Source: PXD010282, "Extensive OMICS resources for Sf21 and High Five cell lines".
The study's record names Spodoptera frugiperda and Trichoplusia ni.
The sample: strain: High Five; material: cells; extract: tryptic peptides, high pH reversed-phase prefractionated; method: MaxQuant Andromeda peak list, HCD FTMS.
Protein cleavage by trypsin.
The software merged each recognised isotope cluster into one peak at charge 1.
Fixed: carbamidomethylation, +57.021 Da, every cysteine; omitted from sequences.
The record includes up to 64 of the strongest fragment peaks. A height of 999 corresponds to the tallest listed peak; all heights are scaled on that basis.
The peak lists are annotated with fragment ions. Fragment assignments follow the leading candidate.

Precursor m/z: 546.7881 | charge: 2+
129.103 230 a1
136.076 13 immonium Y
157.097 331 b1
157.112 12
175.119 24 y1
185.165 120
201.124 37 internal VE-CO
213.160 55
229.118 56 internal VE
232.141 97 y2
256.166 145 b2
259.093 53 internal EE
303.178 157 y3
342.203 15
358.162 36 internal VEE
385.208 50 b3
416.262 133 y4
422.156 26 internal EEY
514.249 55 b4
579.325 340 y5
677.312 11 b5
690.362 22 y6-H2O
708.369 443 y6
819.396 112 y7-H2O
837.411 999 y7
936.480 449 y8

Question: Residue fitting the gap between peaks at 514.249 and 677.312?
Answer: The difference is 163.063, which corresponds to tyrosine (Y), residue mass 163.063.

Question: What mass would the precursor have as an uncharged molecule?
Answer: Taking the proton mass 1.00728 off the m/z and then multiplying by 2 gives 1091.562 Da.

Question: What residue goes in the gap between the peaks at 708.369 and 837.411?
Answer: A difference of 129.042 is observed; it matches glutamate (E), residue mass 129.043.

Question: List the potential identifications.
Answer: (carb)-LVEEYLAGR
P(correct): 85%

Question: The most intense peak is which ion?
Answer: The identity of the m/z 837.411 peak is y7: the last 7 residues (EEYLAGR), charge 1+.

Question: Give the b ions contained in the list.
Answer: b1, b2, b3, b4 and b5.